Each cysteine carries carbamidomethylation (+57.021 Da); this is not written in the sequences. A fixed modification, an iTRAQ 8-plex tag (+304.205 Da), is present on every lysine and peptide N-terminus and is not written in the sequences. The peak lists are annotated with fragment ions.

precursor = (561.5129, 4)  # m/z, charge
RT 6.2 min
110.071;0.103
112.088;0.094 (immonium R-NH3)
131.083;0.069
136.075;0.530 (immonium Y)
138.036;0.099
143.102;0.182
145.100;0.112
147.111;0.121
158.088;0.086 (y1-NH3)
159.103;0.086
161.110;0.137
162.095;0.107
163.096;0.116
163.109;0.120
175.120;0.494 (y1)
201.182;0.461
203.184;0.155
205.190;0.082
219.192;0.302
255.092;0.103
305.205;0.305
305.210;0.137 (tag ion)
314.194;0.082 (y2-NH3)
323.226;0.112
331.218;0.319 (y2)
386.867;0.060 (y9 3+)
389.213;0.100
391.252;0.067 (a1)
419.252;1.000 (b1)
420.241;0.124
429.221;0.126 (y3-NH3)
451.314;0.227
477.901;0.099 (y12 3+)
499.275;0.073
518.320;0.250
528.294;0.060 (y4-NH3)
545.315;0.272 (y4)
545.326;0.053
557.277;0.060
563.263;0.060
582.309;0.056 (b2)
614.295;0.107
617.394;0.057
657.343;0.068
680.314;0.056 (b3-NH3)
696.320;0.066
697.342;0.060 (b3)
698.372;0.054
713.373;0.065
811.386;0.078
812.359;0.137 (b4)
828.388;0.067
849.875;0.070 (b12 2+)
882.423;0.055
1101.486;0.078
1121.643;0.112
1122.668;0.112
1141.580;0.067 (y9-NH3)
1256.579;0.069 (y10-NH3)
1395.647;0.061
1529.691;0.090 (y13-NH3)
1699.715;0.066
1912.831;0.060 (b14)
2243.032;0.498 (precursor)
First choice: NYDDSADDRNLDVDRR
ID confidence: 0.99
PTMs: only the fixed ones | Formula: C83[13C]7H143N30[15N]O36 | Calculated mass: 2242.0517 Da | Precursor mass error: -13.0 ppm | Explained intensity: 49% | Bond coverage: 8 of 15 | From protein: SHSP domain-containing protein (Ahy_B03g067539, A0A445A722) | Taxon: Arachis hypogaea | Order not fixed by the main ion series: S5-D7, D8-D12, V13-D14

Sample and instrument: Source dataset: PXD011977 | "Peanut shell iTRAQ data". This one is from Arachis hypogaea. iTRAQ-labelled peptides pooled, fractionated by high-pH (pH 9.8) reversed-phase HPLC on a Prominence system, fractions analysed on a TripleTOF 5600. Protein digestion was performed with trypsin. Instrument for these spectra: TripleTOF 5600.